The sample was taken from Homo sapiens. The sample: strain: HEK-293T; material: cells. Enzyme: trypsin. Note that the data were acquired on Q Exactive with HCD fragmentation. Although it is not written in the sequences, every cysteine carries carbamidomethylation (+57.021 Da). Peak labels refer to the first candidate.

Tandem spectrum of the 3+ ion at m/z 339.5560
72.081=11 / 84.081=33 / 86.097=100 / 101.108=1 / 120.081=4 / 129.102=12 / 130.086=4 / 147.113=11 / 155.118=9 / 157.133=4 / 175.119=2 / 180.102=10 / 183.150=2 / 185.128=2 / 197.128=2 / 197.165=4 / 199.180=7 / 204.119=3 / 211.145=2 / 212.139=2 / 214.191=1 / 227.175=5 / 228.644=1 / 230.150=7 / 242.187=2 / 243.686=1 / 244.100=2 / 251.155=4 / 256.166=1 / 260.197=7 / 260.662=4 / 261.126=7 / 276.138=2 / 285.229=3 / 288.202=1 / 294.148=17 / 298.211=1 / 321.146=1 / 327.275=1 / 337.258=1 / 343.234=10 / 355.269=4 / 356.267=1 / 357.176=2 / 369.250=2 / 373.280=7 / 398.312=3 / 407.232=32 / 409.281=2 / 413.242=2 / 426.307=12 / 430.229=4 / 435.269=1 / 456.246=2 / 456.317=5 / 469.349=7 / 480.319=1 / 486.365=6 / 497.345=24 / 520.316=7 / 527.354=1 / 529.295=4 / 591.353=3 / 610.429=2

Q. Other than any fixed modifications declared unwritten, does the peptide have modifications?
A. Yes, report oxidation on M8.

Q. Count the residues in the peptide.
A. It contains 9 residues.

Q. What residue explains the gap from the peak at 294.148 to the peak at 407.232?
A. A difference of 113.084 is observed; it matches leucine or isoleucine (L/I), residue mass 113.084.

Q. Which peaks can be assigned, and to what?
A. 84.08 is Imm-K-NH3, 86.10 is Imm-L/I, 101.11 is a1, 129.10 is y1-H2O, 130.09 is y1-NH3, 147.11 is y1, 157.13 is internal LA-CO, 185.13 is internal LA, 199.18 is internal IL-CO, 204.12 is y3 2+, 214.19 is a2, 227.18 is internal IL, 242.19 is b2, 256.17 is internal LAA, 260.66 is y4 2+, 261.13 is internal IM(+15.99), 276.14 is y2-H2O, 294.15 is y2, 298.21 is internal ILA, 327.28 is a3, 337.26 is b3-H2O, 343.23 is y3-CH4SO, 355.27 is b3, 369.25 is internal ILAA, 398.31 is a4, 407.23 is y3, 409.28 is b4-NH3, 426.31 is b4, 456.32 is y4-CH4SO, 469.35 is a5, 480.32 is b5-NH3, 497.35 is b5, 520.32 is y4, 527.35 is y5-CH4SO, 591.35 is y5, 610.43 is b6

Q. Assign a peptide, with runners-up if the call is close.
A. KILAAIIM(+15.99)K
Assignment confidence: 0.99
Competing matches: none in contention
Another precursor seems to contribute: TKEAVLLLK (3+), giving 230.15 is b2, 260.20 is y2, 373.28 is y3, 430.23 is b4, 486.37 is y4, 529.30 is b5